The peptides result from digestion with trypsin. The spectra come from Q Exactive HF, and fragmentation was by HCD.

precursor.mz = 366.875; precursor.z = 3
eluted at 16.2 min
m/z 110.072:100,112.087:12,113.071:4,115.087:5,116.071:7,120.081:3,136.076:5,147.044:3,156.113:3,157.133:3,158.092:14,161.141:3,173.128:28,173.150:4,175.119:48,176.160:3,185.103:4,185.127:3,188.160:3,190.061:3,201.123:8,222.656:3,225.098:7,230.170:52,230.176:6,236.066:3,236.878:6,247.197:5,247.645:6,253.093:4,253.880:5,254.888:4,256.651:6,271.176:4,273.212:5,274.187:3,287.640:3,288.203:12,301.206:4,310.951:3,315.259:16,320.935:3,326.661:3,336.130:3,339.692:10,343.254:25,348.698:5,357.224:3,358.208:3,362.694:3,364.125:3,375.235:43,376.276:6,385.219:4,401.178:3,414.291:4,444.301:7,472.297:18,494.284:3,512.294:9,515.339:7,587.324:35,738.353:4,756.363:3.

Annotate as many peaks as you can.
175.119,y1 +R
288.203,y2 +I
375.235,y3 +S
512.294,y4 +H
256.651,y4^2
756.363,y6 +ED
343.254,b1 +[+229.1629]-I
472.297,b2 +E
587.324,b3 +D
362.694,b4^2 +H
158.092,y1-NH3
271.176,y2-NH3
357.224,y3-H2O
358.208,y3-NH3
494.284,y4-H2O
247.645,y4-H2O^2
738.353,y6-H2O
315.259,a1
444.301,a2
173.128,internal SI-CO
201.123,internal SI
225.098,internal HS
253.093,internal DH
110.072,immonium H
112.087,immonium R-NH3
230.170,whole tag

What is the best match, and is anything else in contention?
[+229.1629]-IEDHSIR
Match confidence: fairly confident, 90%
Competing matches: [+229.1629]-LEDHSIR, doubtful, 10%
I/L variants: identical fragment masses.

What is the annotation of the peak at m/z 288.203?
Ion y2 is the peak at m/z 288.203: the last 2 residues (IR), charge 1+.